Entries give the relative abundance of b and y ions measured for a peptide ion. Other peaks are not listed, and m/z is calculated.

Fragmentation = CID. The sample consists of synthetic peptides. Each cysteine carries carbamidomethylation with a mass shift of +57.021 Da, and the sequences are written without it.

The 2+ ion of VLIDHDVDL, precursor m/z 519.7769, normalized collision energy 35
213.160;2408 = b2
247.129;3235 = y2
326.244;275 = b3
346.197;241 = y3
347.182;147 = b6^2+
357.159;138 = y6^2+
396.716;204 = b7^2+
413.701;402 = y7^2+
441.271;573 = b4
454.230;9999 = b8^2+
461.224;441 = y4
470.243;343 = y8^2+
578.330;169 = b5
598.283;214 = y5
693.357;320 = b6
713.310;1037 = y6
792.425;6689 = b7
826.394;6972 = y7
907.452;5786 = b8
939.478;315 = y8

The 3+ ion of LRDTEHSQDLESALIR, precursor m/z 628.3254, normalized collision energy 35
175.119;3 = y1
193.113;9 = b3^2+
201.147;41 = y3^2+
270.192;151 = b2
288.203;413 = y2
308.158;5 = b5^2+
376.688;2010 = b6^2+
385.219;796 = b3
401.245;597 = y7^2+
401.287;597 = y3
420.204;2206 = b7^2+
458.759;24 = y8^2+
472.324;1066 = y4
484.233;1765 = b8^2+
486.267;292 = b4
522.788;172 = y9^2+
541.747;9999 = b9^2+
559.356;3886 = y5
566.304;571 = y10^2+
598.289;3393 = b10^2+
615.310;1968 = b5
634.833;226 = y11^2+
662.810;2968 = b11^2+
688.399;4660 = y6
699.355;151 = y12^2+
706.326;762 = b12^2+
741.845;1226 = b13^2+
749.878;770 = y13^2+
752.369;2917 = b6
798.387;1933 = b14^2+
801.483;3838 = y7
807.392;478 = y14^2+
839.401;563 = b7
854.929;714 = b15^2+
885.442;79 = y15^2+
916.510;3803 = y8
967.459;128 = b8
1044.568;1280 = y9
1082.486;153 = b9
1131.600;1133 = y10
1195.570;63 = b10
1268.659;11 = y11
1324.613;6 = b11

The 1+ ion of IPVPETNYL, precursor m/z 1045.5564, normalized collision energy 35
295.165;43 = y2
310.213;226 = b3
407.265;120 = b4
409.208;57 = y3
510.256;332 = y4
536.308;457 = b5
637.356;303 = b6
639.298;52 = y5
736.351;9999 = y6
751.398;671 = b7
835.420;720 = y7
914.462;1531 = b8
932.472;1237 = y8

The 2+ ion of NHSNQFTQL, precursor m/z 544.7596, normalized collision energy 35
227.096;23 = b4^2+
252.109;305 = b2
260.160;2127 = y2
291.125;51 = b5^2+
339.141;85 = b3
361.208;2394 = y3
364.659;621 = b6^2+
415.183;4006 = b7^2+
453.184;1025 = b4
479.212;9999 = b8^2+
487.738;285 = y8^2+
508.277;1824 = y4
581.243;3051 = b5
636.335;259 = y5
728.311;6113 = b6
750.378;62 = y6
829.359;4982 = b7
837.410;212 = y7
957.417;1378 = b8

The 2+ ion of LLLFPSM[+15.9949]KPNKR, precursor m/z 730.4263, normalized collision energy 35
227.175;999 = b2
303.214;90 = y2
340.259;1782 = b3
395.224;239 = y6^2+
417.257;140 = y3
438.740;244 = y7^2+
487.266;3676 = y8^2+
487.328;3676 = b4
514.310;2077 = y4
522.302;81 = b9^2+
560.800;4289 = y9^2+
579.323;214 = b10^2+
584.381;748 = b5
617.342;3977 = y10^2+
642.405;1612 = y5
643.370;1169 = b11^2+
671.413;171 = b6
673.884;1025 = y11^2+
789.440;361 = y6
818.448;215 = b7
876.472;558 = y7
946.543;494 = b8
973.525;9999 = y8
1043.596;96 = b9
1120.593;1510 = y9
1157.639;154 = b10
1233.677;453 = y10
1285.734;1271 = b11
1346.761;24 = y11

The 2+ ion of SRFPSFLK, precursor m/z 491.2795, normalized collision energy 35
147.113;1188 = y1
244.140;704 = b2
260.197;1366 = y2
288.150;45 = b5^2+
296.179;24 = y5^2+
361.685;350 = b6^2+
369.713;51 = y6^2+
391.209;528 = b3
407.265;497 = y3
418.227;783 = b7^2+
447.763;200 = y7^2+
494.297;18 = y4
575.294;1061 = b5
591.350;979 = y5
722.362;7514 = b6
738.419;1816 = y6
835.446;9999 = b7
894.520;6 = y7

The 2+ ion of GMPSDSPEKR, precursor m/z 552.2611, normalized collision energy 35
175.119;96 = y1
189.069;57 = b2
286.122;25 = b3
303.214;721 = y2
308.674;22 = y5^2+
366.188;29 = y6^2+
373.154;28 = b4
409.704;75 = y7^2+
432.257;17 = y3
458.230;9999 = y8^2+
465.205;2 = b9^2+
488.181;115 = b5
523.750;63 = y9^2+
529.309;224 = y4
575.213;53 = b6
616.341;502 = y5
672.266;4 = b7
731.368;185 = y6
801.308;335 = b8
818.400;193 = y7
915.453;698 = y8
929.403;37 = b9

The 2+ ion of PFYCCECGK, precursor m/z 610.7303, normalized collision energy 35
204.134;160 = y2
245.128;2312 = b2
247.107;17 = y4^2+
327.123;17 = y5^2+
364.165;882 = y3
407.138;108 = y6^2+
408.192;970 = b3
488.670;603 = y7^2+
493.208;422 = y4
562.204;943 = y8^2+
568.222;633 = b4
653.238;1549 = y5
728.253;185 = b5
813.269;3950 = y6
857.296;654 = b6
976.332;9999 = y7
1017.326;479 = b7
1074.348;182 = b8
1123.401;1719 = y8

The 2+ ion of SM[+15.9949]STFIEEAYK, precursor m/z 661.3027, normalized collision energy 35
235.075;1826 = b2
310.176;651 = y2
320.153;11 = y5^2+
322.107;504 = b3
381.213;710 = y3
423.154;411 = b4
450.229;35 = y7^2+
510.256;1470 = y4
544.269;61 = y9^2+
570.223;567 = b5
617.787;522 = y10^2+
639.298;3750 = y5
683.307;500 = b6
752.383;4191 = y6
812.349;404 = b7
899.451;4240 = y7
941.392;311 = b8
1000.499;2614 = y8
1012.429;543 = b9
1087.531;9999 = y9
1175.493;722 = b10

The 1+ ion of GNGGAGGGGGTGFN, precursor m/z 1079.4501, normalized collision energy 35
414.173;205 = b6
438.198;412 = y4
552.241;503 = y6
609.263;1031 = y7
642.259;315 = b10
666.284;1089 = y8
723.306;2763 = y9
743.307;331 = b11
794.343;427 = y10
800.328;4270 = b12
851.364;721 = y11
908.386;5439 = y12
947.397;9999 = b13
1022.429;346 = y13

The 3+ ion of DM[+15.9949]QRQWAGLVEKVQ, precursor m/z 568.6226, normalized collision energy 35
246.145;44 = y2
252.145;8 = y4^2+
263.070;67 = b2
274.118;8 = b4^2+
301.679;121 = y5^2+
338.148;94 = b5^2+
358.221;199 = y6^2+
374.240;300 = y3
386.732;111 = y7^2+
391.128;56 = b3
422.250;284 = y8^2+
431.187;741 = b6^2+
466.706;3545 = b7^2+
495.217;1376 = b8^2+
503.282;1545 = y4
515.290;184 = y9^2+
547.229;281 = b4
551.759;6699 = b9^2+
579.319;58 = y10^2+
601.293;3491 = b10^2+
602.351;2944 = y5
657.370;158 = y11^2+
665.814;965 = b11^2+
675.288;216 = b5
715.435;403 = y6
721.399;429 = y12^2+
729.862;1972 = b12^2+
772.456;2319 = y7
779.396;9999 = b13^2+
794.917;1092 = y13^2+
843.493;302 = y8
861.367;134 = b6
932.404;231 = b7
989.426;329 = b8
1029.573;23 = y9
1102.510;105 = b9
1201.578;32 = b10
1330.621;28 = b11